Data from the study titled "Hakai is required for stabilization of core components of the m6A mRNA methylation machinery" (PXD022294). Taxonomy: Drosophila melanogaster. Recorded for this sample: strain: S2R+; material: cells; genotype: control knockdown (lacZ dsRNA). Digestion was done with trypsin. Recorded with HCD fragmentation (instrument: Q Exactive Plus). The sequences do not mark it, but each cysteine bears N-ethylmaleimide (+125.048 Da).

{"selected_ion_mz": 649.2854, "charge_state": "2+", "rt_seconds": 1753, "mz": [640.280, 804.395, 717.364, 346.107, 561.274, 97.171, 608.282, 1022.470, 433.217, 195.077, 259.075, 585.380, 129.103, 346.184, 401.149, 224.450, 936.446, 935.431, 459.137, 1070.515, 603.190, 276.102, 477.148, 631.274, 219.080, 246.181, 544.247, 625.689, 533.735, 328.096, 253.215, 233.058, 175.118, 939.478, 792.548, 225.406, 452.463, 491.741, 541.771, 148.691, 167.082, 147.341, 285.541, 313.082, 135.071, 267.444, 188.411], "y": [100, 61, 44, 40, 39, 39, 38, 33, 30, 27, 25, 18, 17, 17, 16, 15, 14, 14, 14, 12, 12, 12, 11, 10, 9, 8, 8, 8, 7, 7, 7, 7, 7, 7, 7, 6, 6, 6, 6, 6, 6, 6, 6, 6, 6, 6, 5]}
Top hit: QM(ox)SMSGVQSGGGR - confident
PTMs: oxidation on M2 | Formula: C48H84N18O20S2 | Intensity explained: 55% | Bond coverage: 8 of 12 | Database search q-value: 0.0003 | Protein's organism: Drosophila melanogaster | Measured neutral mass: 1296.556 Da
Assigned peaks:
175.12	y1
219.08	int(SM)
259.08	b2-NH3
276.10	b2
346.11	b3-NH3
346.18	y4
433.22	y5
477.15	b4-NH3
544.25	y6-NH3
561.27	y6
640.28	parent-H2O++
717.36	y8
804.40	y9
935.43	y10
1022.47	y11